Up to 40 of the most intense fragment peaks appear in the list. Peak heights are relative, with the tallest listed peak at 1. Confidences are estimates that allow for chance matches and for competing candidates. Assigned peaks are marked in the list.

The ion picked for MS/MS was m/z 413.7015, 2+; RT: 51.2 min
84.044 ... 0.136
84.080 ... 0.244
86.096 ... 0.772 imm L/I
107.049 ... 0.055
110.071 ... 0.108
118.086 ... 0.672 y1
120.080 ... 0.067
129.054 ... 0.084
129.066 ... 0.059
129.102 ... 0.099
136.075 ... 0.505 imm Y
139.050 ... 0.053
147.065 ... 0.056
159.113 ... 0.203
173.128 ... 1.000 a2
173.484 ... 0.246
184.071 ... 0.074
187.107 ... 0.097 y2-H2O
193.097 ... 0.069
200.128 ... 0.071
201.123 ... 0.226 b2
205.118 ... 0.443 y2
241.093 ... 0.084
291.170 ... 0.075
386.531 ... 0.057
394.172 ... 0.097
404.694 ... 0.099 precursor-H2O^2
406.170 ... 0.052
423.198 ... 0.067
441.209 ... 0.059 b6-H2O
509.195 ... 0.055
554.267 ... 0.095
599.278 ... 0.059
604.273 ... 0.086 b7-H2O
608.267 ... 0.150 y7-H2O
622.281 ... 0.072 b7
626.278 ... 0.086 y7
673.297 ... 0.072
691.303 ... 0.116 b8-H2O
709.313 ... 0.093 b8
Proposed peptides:
- SLGGSGYSV 90%
Modified residues: none; Precursor mass error: +1.9 ppm; Share of listed intensity explained: 66%; Bonds covered: 3 of 8; Taxon: Homo sapiens; Residues the ladder does not order: S1-L2, G3-Y7

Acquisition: Organism: Homo sapiens. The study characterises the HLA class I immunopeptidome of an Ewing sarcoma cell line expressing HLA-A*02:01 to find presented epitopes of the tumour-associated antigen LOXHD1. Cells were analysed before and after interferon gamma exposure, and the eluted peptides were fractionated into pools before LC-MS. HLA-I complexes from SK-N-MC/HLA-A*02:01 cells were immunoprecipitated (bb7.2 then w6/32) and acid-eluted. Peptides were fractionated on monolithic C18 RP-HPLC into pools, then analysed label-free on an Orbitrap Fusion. Sample details: run type: fraction series; strain: SK-N-MC expressing HLA-A*02:01; material: cells; health: Ewing sarcoma; treatment: interferon gamma; dose: 100 IU/mL; time: 24 h; extract: HLA class I peptides (bb7.2 immunoprecipitation); fraction: 3. A protease was not used on the sample before the peptides were measured. Note that the data were acquired on Orbitrap Fusion with HCD fragmentation.